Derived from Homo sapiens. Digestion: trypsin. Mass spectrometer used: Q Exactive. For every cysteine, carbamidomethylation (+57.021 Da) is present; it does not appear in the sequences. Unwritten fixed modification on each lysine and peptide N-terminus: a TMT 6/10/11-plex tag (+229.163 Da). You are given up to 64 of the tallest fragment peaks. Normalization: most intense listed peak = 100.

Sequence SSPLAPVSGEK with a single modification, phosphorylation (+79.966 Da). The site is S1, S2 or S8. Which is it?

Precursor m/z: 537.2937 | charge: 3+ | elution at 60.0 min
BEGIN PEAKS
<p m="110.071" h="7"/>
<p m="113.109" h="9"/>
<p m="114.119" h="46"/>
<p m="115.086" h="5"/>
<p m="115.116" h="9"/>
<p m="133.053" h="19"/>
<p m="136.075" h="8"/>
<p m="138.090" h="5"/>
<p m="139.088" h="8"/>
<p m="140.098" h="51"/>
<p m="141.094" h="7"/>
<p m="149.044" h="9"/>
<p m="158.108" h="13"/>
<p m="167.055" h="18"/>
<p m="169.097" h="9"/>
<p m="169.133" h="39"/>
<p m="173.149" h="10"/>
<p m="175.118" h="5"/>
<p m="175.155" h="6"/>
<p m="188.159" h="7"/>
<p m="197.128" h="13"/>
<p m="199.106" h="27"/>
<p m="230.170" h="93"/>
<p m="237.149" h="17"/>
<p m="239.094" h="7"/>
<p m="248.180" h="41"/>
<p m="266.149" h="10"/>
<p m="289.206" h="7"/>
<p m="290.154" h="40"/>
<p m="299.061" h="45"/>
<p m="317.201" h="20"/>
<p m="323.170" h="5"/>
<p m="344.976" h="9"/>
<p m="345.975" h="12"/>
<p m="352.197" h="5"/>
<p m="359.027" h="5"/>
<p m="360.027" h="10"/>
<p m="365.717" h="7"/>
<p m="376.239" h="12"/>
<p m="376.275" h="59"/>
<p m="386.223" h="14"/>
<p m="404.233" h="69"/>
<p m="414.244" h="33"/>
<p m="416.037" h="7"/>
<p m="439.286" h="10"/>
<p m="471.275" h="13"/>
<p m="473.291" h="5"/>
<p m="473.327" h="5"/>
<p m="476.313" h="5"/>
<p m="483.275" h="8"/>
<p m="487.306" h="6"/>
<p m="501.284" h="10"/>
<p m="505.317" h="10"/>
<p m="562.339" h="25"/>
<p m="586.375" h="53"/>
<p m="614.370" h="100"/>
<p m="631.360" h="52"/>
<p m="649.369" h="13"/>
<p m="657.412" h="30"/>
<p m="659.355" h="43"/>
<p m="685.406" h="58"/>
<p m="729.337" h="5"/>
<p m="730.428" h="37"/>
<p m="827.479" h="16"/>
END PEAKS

S8 fits b2 at 404.233, b4 at 614.370 and b5 at 685.406; the alternative, S2, fails to. The fragment evidence, b2 at 404.233, b4 at 614.370 and b5 at 685.406, agrees with S8 but not with S1. Assigned site S8: SSPLAPVS[+79.9663]GEK.

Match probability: 0.99
Peaks accounted for:
- y1, 376.275
- y2, 505.317
- y3, 562.339
- y4, 729.337
- b1, 317.201
- b2, 404.233
- b3, 501.284
- b4, 614.370
- b5, 685.406
- y2-H2O, 487.306
- y4-H3PO4, 631.360
- y5-H3PO4, 730.428
- y5-H3PO4++, 365.717
- y6-H3PO4, 827.479
- y6-H3PO4++, 414.244
- b2-H2O, 386.223
- b3-H2O, 483.275
- a1, 289.206
- a2, 376.239
- a3, 473.291
- a4, 586.375
- a5, 657.412
- int AP, 169.097
- int PV-CO, 169.133
- int PV, 197.128
- whole tag, 230.170